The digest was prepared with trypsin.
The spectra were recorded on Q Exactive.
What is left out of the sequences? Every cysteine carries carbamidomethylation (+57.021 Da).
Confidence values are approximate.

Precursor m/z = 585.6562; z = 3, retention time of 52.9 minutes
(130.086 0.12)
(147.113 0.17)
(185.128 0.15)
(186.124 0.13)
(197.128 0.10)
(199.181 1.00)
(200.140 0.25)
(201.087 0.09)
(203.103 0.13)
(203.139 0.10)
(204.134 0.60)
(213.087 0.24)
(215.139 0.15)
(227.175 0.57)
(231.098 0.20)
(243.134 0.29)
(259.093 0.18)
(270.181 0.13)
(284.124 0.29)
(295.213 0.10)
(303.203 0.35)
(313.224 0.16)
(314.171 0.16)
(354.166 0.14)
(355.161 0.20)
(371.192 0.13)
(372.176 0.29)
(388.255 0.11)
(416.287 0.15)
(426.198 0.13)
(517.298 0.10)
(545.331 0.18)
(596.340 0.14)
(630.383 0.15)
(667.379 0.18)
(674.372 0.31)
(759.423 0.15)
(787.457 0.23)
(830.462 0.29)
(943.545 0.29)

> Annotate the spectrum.
204.134 [y(2)+], 303.203 [y(3)+], 674.372 [y(6)+], 284.124 [internal-PDA], 372.176 [internal-ELE], 200.140 [b(2)+], 787.457 [y(7)+], 355.161 [internal-PDAA], 545.331 [y(5)+], 667.379 [b(7)+], 147.113 [y(1)+], 313.224 [b(3)+], 416.287 [y(4)+], 596.340 [b(6)+], 354.166 [internal-ELE-H2O], 426.198 [internal-PDAAA], 186.124 [y(2)-H2O+], 270.181 [internal-LVG], 130.086 [y(1)-NH3+], 295.213 [b(3)-H2O+], 197.128 [b(4)-NH3++]

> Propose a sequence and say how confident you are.
#1 AKLPDAAATELEELVGK, confident

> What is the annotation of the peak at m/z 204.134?
m/z 204.134 is due to y(2)+, that is, the last 2 residues (GK), charge 1+.